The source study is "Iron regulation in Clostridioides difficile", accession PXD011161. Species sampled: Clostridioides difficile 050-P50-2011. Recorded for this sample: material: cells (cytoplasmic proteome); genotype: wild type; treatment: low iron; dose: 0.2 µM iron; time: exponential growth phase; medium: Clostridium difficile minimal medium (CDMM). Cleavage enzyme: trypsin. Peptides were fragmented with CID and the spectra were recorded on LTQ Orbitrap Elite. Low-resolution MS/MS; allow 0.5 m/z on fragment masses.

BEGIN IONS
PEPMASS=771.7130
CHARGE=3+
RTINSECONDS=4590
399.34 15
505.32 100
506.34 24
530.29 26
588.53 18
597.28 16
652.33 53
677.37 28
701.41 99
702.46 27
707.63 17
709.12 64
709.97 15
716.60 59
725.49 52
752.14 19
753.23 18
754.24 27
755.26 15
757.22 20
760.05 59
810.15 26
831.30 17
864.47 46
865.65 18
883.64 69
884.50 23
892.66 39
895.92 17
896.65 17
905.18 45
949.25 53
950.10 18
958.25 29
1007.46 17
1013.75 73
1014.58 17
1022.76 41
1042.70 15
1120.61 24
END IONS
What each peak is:
505.32	y5
652.33	y6
864.47	y8
597.28	y12²⁺
892.66	y17²⁺
958.25	y18²⁺
1022.76	y19²⁺
399.34	b4
530.29	b5
677.37	b6
1007.46	b9
1120.61	b10
725.49	b14²⁺
831.30	b16²⁺
905.18	b17²⁺
810.15	y16-H2O²⁺
716.60	b14-H2O²⁺
895.92	b17-H2O²⁺
506.34	y5 isotope
865.65	y8 isotope
Sequences that fit:
- GLVEMFDNTIGGNTVLM(ox)PFGGK	0.90
Modified residues: oxidation on M17 | Molecular formula: C102H161N25O32S2 | Theoretical neutral mass: 2312.1181 Da | Precursor mass error: -0.4 ppm | Cleavages seen: 9 of 21 | Observed mass: 2312.117 Da